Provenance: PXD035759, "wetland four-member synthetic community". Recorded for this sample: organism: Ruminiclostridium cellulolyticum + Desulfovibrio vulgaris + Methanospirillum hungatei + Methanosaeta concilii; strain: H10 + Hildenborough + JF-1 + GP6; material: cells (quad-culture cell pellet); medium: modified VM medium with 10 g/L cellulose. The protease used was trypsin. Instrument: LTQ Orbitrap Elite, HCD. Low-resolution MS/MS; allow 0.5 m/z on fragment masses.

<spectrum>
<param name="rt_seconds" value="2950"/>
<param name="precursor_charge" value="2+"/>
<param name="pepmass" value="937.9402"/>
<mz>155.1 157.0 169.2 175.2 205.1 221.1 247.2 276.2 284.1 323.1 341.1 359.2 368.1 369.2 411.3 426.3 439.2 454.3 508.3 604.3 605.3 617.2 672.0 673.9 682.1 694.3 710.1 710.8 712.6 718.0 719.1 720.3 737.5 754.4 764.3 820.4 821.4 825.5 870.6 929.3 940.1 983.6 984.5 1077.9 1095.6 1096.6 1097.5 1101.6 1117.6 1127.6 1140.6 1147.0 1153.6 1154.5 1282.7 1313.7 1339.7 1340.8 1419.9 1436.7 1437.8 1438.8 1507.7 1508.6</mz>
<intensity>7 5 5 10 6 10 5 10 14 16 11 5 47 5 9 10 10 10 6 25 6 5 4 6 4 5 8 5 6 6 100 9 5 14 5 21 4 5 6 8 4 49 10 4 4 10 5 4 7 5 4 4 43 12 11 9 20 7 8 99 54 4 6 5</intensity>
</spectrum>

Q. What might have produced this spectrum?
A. YGFAPGEGLYTDMNAIR
P(correct): 0.99

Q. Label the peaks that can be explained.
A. 175.2 -> y1, 359.2 -> y3, 604.3 -> y5, 820.4 -> y7, 983.6 -> y8, 1096.6 -> y9, 1153.6 -> y10, 1282.7 -> y11, 1339.7 -> y12, 1436.7 -> y13, 719.1 -> y13^2, 1507.7 -> y14, 754.4 -> y14^2, 221.1 -> b2, 368.1 -> b3, 439.2 -> b4, 710.1 -> y13-H2O^2, 411.3 -> a4, 508.3 -> a5, 694.3 -> a7, 929.3 -> precursor-H2O^2, 369.2 -> b3 13C, 605.3 -> y5 13C, 821.4 -> y7 13C, 984.5 -> y8 13C, 1097.5 -> y9 13C, 1154.5 -> y10 13C, 1340.8 -> y12 13C, 1437.8 -> y13 13C, 1508.6 -> y14 13C